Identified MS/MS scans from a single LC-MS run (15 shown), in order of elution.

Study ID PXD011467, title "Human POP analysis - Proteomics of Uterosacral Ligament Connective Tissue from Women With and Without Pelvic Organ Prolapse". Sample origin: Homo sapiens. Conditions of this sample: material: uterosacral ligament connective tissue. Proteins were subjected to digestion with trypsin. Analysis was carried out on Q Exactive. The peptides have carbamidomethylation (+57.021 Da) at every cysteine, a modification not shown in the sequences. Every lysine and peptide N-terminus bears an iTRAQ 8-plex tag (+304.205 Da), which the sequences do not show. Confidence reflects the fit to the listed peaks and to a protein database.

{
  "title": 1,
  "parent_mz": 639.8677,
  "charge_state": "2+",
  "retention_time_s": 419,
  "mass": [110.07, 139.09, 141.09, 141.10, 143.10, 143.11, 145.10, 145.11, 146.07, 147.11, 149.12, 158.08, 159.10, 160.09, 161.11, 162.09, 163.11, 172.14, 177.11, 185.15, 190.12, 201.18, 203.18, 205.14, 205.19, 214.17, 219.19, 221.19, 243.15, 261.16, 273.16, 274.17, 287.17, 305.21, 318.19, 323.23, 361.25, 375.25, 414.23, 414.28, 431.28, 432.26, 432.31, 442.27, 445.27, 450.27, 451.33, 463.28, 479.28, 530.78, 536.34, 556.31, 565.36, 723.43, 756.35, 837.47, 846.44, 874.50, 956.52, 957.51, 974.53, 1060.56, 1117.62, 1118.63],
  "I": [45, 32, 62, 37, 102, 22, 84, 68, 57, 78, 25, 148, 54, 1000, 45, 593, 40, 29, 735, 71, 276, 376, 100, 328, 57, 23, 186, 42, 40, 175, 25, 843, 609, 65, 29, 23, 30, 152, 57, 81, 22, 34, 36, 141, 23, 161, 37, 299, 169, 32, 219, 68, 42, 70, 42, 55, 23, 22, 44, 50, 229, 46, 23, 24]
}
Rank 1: HNGTGGK
Confidence: 90%
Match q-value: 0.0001
Peak annotations: 565.36: y3, 723.43: y5, 837.47: y6, 442.27: b1, 556.31: b2, 414.28: a1, 110.07: imm. H, 305.21: intact tag

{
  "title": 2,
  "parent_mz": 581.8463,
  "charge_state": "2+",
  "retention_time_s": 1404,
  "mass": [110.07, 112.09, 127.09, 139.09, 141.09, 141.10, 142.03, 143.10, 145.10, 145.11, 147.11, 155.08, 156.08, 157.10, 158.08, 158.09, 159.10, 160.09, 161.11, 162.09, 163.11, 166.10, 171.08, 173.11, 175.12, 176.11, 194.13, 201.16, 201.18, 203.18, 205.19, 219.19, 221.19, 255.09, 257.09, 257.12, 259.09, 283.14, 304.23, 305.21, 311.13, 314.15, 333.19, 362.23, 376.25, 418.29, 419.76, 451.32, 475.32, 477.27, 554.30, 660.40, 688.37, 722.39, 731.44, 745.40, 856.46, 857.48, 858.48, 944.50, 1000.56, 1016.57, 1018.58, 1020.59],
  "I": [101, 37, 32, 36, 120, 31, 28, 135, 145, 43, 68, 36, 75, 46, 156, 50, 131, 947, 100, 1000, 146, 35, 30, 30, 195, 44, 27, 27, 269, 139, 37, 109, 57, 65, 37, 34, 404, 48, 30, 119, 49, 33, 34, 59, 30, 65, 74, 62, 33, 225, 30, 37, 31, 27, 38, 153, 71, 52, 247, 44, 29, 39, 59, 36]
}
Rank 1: LGGQAVGTR
Confidence: 90%
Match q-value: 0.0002
Protein's organism: Homo sapiens
Peak annotations: 175.12: y1, 333.19: y3, 688.37: y7, 745.40: y8, 418.29: b1, 475.32: b2, 660.40: b4, 731.44: b5, 158.09: y1-NH3, 112.09: imm. R-NH3

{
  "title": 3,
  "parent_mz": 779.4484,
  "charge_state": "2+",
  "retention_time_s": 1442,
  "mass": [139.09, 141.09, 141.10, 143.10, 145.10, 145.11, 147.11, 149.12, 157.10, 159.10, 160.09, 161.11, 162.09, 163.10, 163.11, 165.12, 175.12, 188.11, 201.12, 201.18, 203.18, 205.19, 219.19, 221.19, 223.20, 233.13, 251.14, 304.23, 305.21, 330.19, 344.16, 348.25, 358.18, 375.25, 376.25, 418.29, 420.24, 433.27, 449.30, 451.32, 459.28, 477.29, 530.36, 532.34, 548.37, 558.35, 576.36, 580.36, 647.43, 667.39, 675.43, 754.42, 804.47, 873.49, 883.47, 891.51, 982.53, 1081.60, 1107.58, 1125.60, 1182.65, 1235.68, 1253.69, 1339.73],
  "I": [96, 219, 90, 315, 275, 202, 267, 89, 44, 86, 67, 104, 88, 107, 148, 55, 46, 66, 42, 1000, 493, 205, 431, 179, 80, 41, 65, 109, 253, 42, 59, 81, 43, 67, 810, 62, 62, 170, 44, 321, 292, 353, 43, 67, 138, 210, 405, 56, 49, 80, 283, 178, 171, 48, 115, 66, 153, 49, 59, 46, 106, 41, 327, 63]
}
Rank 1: ATVVESSEK
Confidence: 99%
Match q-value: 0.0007
Protein's organism: Homo sapiens
Peak annotations: 451.32: y1, 580.36: y2, 667.39: y3, 754.42: y4, 883.47: y5, 982.53: y6, 1081.60: y7, 1182.65: y8, 376.25: b1, 477.29: b2, 576.36: b3, 675.43: b4, 804.47: b5, 891.51: b6, 1107.58: b8, 459.28: b2-H2O, 558.35: b3-H2O, 873.49: b6-H2O, 348.25: a1, 449.30: a2, 548.37: a3, 647.43: a4, 305.21: intact tag

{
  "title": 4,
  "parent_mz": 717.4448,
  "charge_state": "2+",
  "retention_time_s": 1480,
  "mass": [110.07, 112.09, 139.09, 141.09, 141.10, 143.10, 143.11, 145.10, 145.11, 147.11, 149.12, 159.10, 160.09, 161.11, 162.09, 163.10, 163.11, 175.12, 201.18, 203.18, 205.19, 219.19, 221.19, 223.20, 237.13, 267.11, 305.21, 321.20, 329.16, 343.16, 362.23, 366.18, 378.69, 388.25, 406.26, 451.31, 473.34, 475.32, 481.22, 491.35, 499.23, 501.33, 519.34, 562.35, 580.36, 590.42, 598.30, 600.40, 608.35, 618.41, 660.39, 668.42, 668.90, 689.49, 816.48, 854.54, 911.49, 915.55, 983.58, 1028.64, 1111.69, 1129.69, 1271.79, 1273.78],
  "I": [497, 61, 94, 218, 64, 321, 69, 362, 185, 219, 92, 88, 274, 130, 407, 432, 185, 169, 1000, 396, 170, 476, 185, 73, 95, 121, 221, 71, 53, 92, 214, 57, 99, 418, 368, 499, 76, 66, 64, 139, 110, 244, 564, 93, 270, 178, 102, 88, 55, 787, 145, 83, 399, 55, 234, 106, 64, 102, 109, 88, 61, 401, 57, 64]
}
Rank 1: TLVVHEK
Confidence: 98%
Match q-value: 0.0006
Protein's organism: Homo sapiens
Peak annotations: 451.31: y1, 580.36: y2, 816.48: y4, 915.55: y5, 1028.64: y6, 406.26: b1, 519.34: b2, 618.41: b3, 854.54: b5, 983.58: b6, 562.35: y2-H2O, 501.33: b2-H2O, 600.40: b3-H2O, 491.35: a2, 590.42: a3, 110.07: imm. H, 305.21: intact tag

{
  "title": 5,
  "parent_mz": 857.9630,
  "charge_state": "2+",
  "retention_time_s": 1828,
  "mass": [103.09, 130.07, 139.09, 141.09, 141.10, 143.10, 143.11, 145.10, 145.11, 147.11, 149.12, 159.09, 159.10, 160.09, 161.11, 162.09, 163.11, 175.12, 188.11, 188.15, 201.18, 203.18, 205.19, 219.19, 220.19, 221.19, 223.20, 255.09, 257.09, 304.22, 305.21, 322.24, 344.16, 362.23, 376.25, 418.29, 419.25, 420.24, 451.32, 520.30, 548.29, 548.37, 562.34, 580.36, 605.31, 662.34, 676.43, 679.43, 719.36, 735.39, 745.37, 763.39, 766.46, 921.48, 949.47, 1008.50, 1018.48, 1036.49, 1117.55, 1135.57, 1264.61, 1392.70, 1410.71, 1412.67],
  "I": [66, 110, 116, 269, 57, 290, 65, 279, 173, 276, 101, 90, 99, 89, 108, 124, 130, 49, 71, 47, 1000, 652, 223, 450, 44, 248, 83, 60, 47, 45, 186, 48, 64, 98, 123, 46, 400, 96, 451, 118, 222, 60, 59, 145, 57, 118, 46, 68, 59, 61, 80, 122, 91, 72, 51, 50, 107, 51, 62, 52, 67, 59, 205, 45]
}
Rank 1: NEGGTWSVEK
Confidence: 99%
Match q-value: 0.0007
Protein's organism: Homo sapiens
Peak annotations: 451.32: y1, 580.36: y2, 679.43: y3, 766.46: y4, 419.25: b1, 548.29: b2, 605.31: b3, 662.34: b4, 763.39: b5, 949.47: b6, 1036.49: b7, 1135.57: b8, 1264.61: b9, 562.34: y2-H2O, 745.37: b5-H2O, 1018.48: b7-H2O, 1117.55: b8-H2O, 520.30: a2, 735.39: a5, 1008.50: a7, 159.09: imm. W, 305.21: intact tag

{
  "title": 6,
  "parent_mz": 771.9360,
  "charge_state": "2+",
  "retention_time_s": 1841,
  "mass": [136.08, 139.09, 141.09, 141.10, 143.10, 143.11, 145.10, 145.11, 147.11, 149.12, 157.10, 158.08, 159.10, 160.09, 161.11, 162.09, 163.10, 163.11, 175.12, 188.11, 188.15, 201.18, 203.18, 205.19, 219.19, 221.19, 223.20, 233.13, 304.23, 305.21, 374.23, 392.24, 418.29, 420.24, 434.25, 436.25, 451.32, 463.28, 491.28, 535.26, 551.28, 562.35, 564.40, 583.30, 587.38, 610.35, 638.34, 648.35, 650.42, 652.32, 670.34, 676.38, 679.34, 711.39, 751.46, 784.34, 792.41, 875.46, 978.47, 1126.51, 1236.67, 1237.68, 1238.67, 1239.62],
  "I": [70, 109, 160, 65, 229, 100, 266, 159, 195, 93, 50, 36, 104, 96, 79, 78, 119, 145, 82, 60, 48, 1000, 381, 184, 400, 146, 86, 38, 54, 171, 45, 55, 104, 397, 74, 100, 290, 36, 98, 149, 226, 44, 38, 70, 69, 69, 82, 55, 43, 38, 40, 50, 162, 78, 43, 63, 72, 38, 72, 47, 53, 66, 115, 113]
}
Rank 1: MDQITAQK
Confidence: 90%
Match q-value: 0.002
Protein's organism: Homo sapiens
Peak annotations: 451.32: y1, 751.46: y4, 436.25: b1, 551.28: b2, 679.34: b3, 792.41: b4, 562.35: y2-NH3, 875.46: b5-H2O, 305.21: intact tag

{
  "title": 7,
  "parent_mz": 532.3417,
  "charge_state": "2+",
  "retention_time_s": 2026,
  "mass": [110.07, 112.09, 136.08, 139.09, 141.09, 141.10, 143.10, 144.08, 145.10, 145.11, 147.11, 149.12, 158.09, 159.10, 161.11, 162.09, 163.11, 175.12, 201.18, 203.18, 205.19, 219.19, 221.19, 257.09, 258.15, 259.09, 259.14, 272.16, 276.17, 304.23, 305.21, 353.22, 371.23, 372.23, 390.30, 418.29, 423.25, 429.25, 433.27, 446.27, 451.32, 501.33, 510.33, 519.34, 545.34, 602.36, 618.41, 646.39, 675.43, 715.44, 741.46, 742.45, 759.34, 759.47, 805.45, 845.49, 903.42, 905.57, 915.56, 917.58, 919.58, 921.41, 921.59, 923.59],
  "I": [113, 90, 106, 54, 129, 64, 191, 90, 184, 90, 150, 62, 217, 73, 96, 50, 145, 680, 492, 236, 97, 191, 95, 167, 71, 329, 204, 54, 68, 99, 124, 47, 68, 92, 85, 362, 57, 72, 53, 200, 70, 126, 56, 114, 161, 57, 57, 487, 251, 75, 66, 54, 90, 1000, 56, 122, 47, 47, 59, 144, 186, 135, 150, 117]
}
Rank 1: LTVGLTR
Confidence: 99%
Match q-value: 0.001
Protein's organism: Homo sapiens
Peak annotations: 175.12: y1, 276.17: y2, 446.27: y4, 545.34: y5, 646.39: y6, 418.29: b1, 519.34: b2, 618.41: b3, 675.43: b4, 158.09: y1-NH3, 259.14: y2-NH3, 372.23: y3-NH3, 429.25: y4-NH3, 501.33: b2-H2O, 390.30: a1, 258.15: int(TVG), 371.23: int(TVGL), 112.09: imm. R-NH3

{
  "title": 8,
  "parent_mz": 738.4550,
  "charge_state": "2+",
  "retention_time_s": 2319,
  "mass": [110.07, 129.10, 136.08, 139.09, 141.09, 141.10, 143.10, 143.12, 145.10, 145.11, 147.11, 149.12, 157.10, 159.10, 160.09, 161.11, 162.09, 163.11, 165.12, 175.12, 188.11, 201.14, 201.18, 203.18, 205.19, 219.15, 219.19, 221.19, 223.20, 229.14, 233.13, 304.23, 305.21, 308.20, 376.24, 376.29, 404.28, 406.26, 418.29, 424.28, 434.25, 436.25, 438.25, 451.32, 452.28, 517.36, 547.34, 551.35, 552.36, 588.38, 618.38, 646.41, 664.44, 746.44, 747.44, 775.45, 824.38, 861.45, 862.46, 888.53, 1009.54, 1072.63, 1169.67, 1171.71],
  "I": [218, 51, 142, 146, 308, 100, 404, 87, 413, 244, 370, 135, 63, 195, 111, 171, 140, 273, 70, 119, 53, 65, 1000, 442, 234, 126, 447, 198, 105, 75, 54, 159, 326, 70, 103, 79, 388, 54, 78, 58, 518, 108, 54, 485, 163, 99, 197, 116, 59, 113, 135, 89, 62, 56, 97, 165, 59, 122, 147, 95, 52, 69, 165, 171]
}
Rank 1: VLEELHK
Confidence: 98%
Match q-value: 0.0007
Protein's organism: Homo sapiens
Peak annotations: 451.32: y1, 588.38: y2, 1072.63: y6, 404.28: b1, 517.36: b2, 646.41: b3, 775.45: b4, 888.53: b5, 376.29: a1, 110.07: imm. H

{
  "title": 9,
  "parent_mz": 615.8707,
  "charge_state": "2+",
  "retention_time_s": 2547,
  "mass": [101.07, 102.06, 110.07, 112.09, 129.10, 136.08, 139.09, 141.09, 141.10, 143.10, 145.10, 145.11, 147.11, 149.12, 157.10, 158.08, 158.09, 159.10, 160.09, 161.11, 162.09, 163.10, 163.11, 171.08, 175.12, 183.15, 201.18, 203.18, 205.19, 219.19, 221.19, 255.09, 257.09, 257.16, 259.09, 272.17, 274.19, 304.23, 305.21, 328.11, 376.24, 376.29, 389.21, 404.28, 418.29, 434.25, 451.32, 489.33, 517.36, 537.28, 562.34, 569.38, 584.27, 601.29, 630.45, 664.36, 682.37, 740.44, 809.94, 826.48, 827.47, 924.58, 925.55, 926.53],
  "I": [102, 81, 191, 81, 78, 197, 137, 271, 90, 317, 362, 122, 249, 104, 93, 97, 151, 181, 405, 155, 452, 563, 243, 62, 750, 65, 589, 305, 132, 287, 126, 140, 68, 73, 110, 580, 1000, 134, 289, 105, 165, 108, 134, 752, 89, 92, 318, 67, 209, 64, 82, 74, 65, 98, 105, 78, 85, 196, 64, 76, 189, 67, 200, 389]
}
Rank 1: VILPDDVR
Confidence: 99%
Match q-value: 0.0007
Protein's organism: Homo sapiens
Peak annotations: 175.12: y1, 274.19: y2, 389.21: y3, 601.29: y5, 827.47: y7, 404.28: b1, 517.36: b2, 630.45: b3, 158.09: y1-NH3, 257.16: y2-NH3, 584.27: y5-NH3, 376.29: a1, 328.11: int(PDD), 112.09: imm. R-NH3

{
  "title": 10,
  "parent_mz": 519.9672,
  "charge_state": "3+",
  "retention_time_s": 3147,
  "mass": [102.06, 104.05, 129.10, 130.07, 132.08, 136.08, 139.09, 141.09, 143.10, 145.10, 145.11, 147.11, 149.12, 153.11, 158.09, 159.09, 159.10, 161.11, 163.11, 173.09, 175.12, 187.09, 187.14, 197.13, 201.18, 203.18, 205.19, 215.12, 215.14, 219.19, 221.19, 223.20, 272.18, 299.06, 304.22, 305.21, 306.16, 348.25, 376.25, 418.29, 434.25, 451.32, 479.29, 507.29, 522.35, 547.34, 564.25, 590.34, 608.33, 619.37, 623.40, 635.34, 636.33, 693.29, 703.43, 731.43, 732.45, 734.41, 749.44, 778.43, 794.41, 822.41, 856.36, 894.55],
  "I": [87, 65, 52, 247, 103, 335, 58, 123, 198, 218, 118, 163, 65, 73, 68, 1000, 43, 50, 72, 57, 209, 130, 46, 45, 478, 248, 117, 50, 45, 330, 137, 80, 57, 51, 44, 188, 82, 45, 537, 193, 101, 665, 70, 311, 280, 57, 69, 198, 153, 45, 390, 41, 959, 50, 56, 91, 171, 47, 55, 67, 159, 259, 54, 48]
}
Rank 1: AMEWITAK
Confidence: 99%
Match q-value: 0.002
Protein's organism: Homo sapiens
Peak annotations: 451.32: y1, 522.35: y2, 623.40: y3, 376.25: b1, 507.29: b2, 636.33: b3, 822.41: b4, 348.25: a1, 479.29: a2, 608.33: a3, 794.41: a4, 173.09: int(TA), 102.06: imm. E, 104.05: imm. M, 159.09: imm. W, 305.21: intact tag

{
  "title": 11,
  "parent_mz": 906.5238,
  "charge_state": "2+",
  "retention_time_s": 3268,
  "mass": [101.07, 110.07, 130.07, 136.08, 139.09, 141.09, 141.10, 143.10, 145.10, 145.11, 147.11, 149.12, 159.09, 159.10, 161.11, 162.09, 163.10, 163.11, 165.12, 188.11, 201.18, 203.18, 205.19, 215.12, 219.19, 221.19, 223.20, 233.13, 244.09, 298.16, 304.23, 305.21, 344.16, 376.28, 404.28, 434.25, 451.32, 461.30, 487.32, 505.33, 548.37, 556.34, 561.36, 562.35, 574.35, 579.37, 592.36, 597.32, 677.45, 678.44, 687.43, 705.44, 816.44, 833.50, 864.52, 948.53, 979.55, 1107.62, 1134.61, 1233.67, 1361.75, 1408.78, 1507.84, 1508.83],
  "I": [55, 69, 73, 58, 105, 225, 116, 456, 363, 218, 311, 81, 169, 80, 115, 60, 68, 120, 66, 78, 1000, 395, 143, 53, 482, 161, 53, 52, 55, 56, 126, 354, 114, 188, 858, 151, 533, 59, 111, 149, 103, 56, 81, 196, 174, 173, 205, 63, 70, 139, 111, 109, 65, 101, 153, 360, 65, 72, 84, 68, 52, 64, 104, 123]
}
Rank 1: VTSIQDWVQK
Confidence: 99%
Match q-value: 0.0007
Protein's organism: Homo sapiens
Peak annotations: 451.32: y1, 579.37: y2, 678.44: y3, 864.52: y4, 979.55: y5, 1107.62: y6, 1408.78: y9, 404.28: b1, 505.33: b2, 592.36: b3, 705.44: b4, 833.50: b5, 948.53: b6, 1134.61: b7, 1233.67: b8, 1361.75: b9, 561.36: y2-H2O, 562.35: y2-NH3, 487.32: b2-H2O, 574.35: b3-H2O, 687.43: b4-H2O, 376.28: a1, 677.45: a4, 101.07: imm. Q, 159.09: imm. W

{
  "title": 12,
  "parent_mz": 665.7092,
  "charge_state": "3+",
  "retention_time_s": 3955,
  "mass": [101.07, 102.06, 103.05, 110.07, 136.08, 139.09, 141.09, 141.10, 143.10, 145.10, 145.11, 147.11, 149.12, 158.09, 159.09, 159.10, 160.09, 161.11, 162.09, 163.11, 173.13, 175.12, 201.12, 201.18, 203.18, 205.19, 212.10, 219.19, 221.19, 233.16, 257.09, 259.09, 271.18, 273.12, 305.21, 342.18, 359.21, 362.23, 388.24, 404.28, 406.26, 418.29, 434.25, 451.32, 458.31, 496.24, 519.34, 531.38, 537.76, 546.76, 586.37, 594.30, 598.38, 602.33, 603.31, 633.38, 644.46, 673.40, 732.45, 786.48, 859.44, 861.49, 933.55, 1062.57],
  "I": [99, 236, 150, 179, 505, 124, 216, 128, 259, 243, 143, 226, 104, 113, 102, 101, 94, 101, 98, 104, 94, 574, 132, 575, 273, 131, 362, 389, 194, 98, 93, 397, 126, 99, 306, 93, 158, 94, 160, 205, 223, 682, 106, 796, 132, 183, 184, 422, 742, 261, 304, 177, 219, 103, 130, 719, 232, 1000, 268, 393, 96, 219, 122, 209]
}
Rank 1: TLNVESNFISGAGILR
Confidence: 99%
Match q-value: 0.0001
Protein's organism: Homo sapiens
Peak annotations: 175.12: y1, 458.31: y4, 586.37: y6, 673.40: y7, 786.48: y8, 933.55: y9, 406.26: b1, 519.34: b2, 633.38: b3, 732.45: b4, 861.49: b5, 1062.57: b7, 158.09: y1-NH3, 271.18: y2-NH3, 273.12: int(SGAG), 102.06: imm. E

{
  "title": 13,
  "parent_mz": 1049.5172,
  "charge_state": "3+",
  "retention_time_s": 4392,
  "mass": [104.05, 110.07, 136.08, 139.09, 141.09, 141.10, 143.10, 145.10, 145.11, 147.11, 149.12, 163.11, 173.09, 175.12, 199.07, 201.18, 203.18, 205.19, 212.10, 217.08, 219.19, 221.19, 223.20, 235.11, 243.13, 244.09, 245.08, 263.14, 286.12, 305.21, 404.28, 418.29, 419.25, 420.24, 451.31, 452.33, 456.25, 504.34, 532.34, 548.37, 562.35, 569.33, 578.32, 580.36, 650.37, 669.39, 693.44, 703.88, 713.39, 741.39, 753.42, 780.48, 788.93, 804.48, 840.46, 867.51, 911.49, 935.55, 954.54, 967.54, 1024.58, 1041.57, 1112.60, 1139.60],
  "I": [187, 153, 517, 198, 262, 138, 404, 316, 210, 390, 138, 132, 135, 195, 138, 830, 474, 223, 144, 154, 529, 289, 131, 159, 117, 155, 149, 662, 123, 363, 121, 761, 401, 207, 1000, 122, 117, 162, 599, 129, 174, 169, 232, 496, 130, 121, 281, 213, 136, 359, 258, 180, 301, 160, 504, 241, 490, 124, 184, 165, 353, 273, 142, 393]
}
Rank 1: LCYVALDSEQEM(+15.99)AM(+15.99)AASSSSVEK
Confidence: 90%
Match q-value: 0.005
Protein's organism: Homo sapiens
Peak annotations: 451.31: y1, 580.36: y2, 418.29: b1, 578.32: b2, 741.39: b3, 840.46: b4, 911.49: b5, 1024.58: b6, 1139.60: b7, 562.35: y2-H2O, 713.39: a3, 104.05: imm. M, 136.08: imm. Y, 305.21: intact tag

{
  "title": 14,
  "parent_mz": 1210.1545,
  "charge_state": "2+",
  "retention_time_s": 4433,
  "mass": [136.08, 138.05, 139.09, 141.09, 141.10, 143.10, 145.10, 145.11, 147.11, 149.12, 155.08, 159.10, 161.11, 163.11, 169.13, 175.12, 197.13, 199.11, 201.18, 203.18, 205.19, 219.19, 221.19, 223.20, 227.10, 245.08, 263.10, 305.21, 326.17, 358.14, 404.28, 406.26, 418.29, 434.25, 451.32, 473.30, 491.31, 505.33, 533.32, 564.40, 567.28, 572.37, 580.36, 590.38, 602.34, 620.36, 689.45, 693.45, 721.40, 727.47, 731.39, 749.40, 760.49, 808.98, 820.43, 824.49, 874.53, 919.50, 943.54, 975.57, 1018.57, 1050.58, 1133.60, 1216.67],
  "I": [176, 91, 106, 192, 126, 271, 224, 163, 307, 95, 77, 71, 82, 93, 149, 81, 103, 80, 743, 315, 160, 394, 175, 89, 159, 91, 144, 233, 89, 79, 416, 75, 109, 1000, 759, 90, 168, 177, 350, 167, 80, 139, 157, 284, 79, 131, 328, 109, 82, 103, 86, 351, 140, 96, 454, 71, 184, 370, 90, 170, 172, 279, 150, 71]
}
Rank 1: EVSEAVVDTLESEYLK
Confidence: 99%
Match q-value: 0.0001
Protein's organism: Homo sapiens
Peak annotations: 451.32: y1, 564.40: y2, 727.47: y3, 943.54: y5, 434.25: b1, 533.32: b2, 620.36: b3, 749.40: b4, 820.43: b5, 919.50: b6, 1018.57: b7, 1133.60: b8, 602.34: b3-H2O, 731.39: b4-H2O, 406.26: a1, 505.33: a2, 721.40: a4, 136.08: imm. Y, 305.21: intact tag

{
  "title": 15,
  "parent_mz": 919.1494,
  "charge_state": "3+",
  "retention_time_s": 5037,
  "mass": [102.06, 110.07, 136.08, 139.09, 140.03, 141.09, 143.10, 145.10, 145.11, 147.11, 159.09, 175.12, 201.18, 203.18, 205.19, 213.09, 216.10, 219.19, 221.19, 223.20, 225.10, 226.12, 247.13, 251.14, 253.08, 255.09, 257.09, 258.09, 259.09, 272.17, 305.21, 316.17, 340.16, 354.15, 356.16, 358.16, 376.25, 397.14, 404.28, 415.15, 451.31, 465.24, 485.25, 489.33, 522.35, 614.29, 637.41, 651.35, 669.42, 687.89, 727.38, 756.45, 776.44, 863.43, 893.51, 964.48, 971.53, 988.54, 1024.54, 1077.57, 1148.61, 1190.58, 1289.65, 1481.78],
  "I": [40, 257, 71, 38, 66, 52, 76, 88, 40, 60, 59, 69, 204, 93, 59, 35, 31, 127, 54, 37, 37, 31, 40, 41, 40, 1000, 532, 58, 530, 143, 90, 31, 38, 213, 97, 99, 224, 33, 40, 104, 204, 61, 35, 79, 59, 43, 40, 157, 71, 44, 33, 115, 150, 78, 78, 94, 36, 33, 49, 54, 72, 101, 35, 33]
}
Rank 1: AIGTEPDSDVLSEIMHSFAK
Confidence: 99%
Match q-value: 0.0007
Protein's organism: Homo sapiens
Peak annotations: 451.31: y1, 522.35: y2, 669.42: y3, 756.45: y4, 893.51: y5, 1024.54: y6, 376.25: b1, 489.33: b2, 776.44: b5, 1190.58: b9, 1289.65: b10, 415.15: int(PDSD), 102.06: imm. E, 110.07: imm. H, 305.21: intact tag